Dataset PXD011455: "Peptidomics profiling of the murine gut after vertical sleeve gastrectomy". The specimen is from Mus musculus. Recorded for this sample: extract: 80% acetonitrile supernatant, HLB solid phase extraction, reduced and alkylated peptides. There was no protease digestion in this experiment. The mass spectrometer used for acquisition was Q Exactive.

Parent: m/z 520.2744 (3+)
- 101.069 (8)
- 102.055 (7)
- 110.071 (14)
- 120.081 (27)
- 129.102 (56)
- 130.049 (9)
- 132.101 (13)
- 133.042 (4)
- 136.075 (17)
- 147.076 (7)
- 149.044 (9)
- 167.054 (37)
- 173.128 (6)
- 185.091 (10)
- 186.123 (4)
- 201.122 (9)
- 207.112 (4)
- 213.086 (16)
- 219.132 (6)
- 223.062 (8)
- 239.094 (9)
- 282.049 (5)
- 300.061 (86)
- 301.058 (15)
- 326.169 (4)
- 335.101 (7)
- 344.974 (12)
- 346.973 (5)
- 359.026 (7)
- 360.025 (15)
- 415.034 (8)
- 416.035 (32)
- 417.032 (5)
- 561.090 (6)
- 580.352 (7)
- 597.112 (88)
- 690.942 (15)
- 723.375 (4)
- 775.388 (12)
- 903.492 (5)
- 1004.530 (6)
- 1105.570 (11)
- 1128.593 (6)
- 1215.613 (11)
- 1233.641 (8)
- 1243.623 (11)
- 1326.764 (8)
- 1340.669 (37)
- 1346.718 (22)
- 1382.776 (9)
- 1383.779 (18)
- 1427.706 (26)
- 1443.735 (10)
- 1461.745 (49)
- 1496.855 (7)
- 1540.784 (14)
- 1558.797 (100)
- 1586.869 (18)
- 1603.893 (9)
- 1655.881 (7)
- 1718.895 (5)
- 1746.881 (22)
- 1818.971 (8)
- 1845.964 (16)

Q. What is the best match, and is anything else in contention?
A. {"PDIQTTKGRDLDSL": 0.99}

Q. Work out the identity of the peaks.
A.
1558.797,precursor
1461.745,y(13)
1340.669,b(12)
1427.706,b(13)
1346.718,y(12)
213.086,b(2)
132.101,y(1)
775.388,y(7)
1105.570,y(10)
1215.613,y(11)-H2O
1443.735,y(13)-H2O
185.091,a(2)
201.122,y(2)-H2O
1233.641,y(11)
101.069,immonium Q
1004.530,y(9)
219.132,y(2)
903.492,y(8)
326.169,b(3)

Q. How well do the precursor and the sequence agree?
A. Taking 520.2739 as the calculated m/z, the error equals +1.0 ppm.

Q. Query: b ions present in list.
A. b2, b3, b12 and b13.